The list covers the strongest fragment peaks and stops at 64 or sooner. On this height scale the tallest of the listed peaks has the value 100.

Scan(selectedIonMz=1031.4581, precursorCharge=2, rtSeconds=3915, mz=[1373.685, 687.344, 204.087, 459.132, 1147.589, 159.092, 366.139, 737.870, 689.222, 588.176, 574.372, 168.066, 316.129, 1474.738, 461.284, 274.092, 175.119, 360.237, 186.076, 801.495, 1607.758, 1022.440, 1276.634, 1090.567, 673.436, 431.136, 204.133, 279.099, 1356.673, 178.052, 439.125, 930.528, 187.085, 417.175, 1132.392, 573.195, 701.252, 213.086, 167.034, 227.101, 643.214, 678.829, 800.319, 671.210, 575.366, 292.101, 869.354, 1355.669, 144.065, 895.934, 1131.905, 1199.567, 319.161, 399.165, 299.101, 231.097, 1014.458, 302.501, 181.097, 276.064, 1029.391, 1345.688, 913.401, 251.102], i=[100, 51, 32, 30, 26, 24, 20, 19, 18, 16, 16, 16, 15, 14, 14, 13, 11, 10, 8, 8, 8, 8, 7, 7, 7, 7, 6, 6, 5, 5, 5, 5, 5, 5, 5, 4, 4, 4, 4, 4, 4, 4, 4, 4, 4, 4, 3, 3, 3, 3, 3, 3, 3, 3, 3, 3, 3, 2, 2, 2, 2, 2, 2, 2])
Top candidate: C[Pyro-carbamidomethyl]EWETPEGC[Carbamidomethyl]EQVLTGKR
Confidence in the match: moderate
Other contenders: none found
Observed mass: 2060.902 Da
Ion assignments: 175.12 y1, 360.24 y3, 461.28 y4, 574.37 y5, 673.44 y6, 801.50 y7, 930.53 y8, 1090.57 y9, 1147.59 y10, 1276.63 y11, 1373.69 y12, 687.34 y12++, 1474.74 y13, 737.87 y13++, 459.13 b3, 588.18 b4, 689.22 b5, 1355.67 y12-H2O, 678.83 y12-NH3++, 671.21 b5-H2O, 431.14 a3, 1022.44 precursor-H2O++, 213.09 int ET-H2O, 227.10 int PE, 231.10 int ET, 316.13 int EW, 399.17 int WET-H2O, 417.18 int WET, 573.20 int PEGC[Carbamidomethyl]E, 701.25 int PEGC[Carbamidomethyl]EQ, 159.09 immonium W, 1356.67 y12-H2O isotope

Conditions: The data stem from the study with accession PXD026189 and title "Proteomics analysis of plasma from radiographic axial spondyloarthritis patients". The sample originates from Homo sapiens. Conditions of this sample: material: depleted plasma; treatment: adalimumab; clinical group: axial spondyloarthritis, non-responder. The peptides come from proteins digested with trypsin. Analysis was carried out on Q Exactive HF.